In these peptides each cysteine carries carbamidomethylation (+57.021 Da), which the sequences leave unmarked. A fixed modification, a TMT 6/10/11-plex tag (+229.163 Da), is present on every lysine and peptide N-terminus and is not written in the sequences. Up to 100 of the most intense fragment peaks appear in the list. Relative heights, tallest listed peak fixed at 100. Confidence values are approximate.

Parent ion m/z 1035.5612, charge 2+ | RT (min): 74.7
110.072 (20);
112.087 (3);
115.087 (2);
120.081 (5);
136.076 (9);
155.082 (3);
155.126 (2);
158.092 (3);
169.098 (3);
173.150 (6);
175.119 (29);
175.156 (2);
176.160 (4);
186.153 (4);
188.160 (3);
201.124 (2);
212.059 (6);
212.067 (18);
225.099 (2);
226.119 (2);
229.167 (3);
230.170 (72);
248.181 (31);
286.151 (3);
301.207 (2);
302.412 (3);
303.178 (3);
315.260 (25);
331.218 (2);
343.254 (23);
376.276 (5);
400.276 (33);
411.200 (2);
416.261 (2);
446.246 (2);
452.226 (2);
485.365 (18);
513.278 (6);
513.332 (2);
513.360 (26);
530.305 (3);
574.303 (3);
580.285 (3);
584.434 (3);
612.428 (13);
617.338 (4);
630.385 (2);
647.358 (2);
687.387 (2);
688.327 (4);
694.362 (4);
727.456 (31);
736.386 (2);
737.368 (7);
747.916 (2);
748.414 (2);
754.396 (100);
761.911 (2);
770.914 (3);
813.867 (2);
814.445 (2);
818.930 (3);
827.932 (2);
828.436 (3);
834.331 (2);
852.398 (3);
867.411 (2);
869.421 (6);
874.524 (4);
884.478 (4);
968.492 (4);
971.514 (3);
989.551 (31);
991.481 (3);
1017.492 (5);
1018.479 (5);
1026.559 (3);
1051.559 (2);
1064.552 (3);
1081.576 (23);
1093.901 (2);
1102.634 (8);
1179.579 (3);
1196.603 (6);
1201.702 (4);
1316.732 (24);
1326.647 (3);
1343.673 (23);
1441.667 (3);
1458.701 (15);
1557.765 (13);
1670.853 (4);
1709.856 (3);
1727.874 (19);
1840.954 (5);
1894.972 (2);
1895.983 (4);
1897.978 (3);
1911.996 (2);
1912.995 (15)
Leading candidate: IGIVDFDIVDHSNLQR
ID confidence: confident
PTMs: only the fixed ones | Calculated monoisotopic mass: 2069.1108 Da | Precursor mass error: -1.4 ppm | Bond coverage: 15 of 15 | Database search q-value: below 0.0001
Matched peaks: 175.119 [y(1)]; 303.178 [y(2)]; 416.261 [y(3)]; 530.305 [y(4)]; 617.338 [y(5)]; 754.396 [y(6)]; 869.421 [y(7)]; 968.492 [y(8)]; 1081.576 [y(9)]; 1196.603 [y(10)]; 1343.673 [y(11)]; 1458.701 [y(12)]; 1557.765 [y(13)]; 1670.853 [y(14)]; 1727.874 [y(15)]; 343.254 [b(1)]; 400.276 [b(2)]; 513.360 [b(3)]; 612.428 [b(4)]; 727.456 [b(5)]; 874.524 [b(6)]; 989.551 [b(7)]; 1102.634 [b(8)]; 1201.702 [b(9)]; 1316.732 [b(10)]; 770.914 [b(12)++]; 827.932 [b(13)++]; 884.478 [b(14)++]; 158.092 [y(1)-NH3]; 286.151 [y(2)-NH3]; 513.278 [y(4)-NH3]; 736.386 [y(6)-H2O]; 737.368 [y(6)-NH3]; 852.398 [y(7)-NH3]; 1064.552 [y(9)-NH3]; 1179.579 [y(10)-NH3]; 1326.647 [y(11)-NH3]; 1441.667 [y(12)-NH3]; 1709.856 [y(15)-H2O]; 761.911 [b(12)-H2O++]; 818.930 [b(13)-H2O++]; 315.260 [a(1)]; 485.365 [a(3)]; 584.434 [a(4)]; 1026.559 [precursor-H2O++]; 225.099 [int HS]; 452.226 [int HSNL]; 110.072 [imm. H]; 112.087 [imm. R-NH3]; 120.081 [imm. F]; 230.170 [tag ion]; 828.436 [b(13)++ isotope]

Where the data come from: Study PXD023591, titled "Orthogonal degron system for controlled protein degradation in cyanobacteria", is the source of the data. In terms of species, the sample is from Synechococcus elongatus PCC 7942 = FACHB-805. Sample conditions: strain: PCC 7942; method: TMT labelling, nanoLC-MS/MS Q Exactive HF-X, HCD DDA; mixed conditions: uninduced, 2 h induced, 4 h induced degron system (3 replicates each). Proteolytic enzyme: trypsin.